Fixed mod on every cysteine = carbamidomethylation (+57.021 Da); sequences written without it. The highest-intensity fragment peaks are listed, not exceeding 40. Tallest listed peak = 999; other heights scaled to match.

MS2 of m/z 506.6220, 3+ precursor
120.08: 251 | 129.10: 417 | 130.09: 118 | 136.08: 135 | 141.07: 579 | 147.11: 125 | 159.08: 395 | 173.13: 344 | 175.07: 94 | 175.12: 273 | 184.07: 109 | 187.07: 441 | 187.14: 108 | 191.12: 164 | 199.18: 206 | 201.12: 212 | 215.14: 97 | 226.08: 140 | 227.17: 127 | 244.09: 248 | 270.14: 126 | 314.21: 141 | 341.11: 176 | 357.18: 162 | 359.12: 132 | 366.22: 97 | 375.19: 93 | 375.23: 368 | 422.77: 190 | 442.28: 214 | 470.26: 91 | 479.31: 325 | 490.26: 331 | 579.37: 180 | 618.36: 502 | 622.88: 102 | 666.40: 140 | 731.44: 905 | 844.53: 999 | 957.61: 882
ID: ADSSSILIIKDVTR
Assignment confidence: almost certain
Alternatives: none
Calculated monoisotopic mass: 1516.8461 Da
Precursor mass error: -1.3 ppm
Backbone bonds with an ion: 10 of 13
Fragment ions:
m/z 159.08: a(2)
m/z 173.13: internal-SI-28
m/z 175.07: internal-SS
m/z 175.12: y(1)
m/z 187.07: b(2)
m/z 199.18: internal-IL-28
m/z 201.12: internal-SI
m/z 227.17: internal-IL
m/z 314.21: internal-SIL
m/z 366.22: y(6)^2
m/z 375.19: internal-SSSI
m/z 375.23: y(3)
m/z 422.77: y(7)^2
m/z 479.31: y(8)^2
m/z 490.26: y(4)
m/z 579.37: y(10)^2
m/z 618.36: y(5)
m/z 622.88: y(11)^2
m/z 666.40: y(12)^2
m/z 731.44: y(6)
m/z 844.53: y(7)
m/z 957.61: y(8)

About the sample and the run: This one is from Homo sapiens. Sample conditions: clinical group: histologically normal; time: fetal; material: heart; extract: basic reversed-phase peptide fractionation; method: basic reversed-phase fractionation, LTQ Orbitrap Elite; fraction: 10. Proteolysis was carried out with trypsin. Fragmentation by HCD.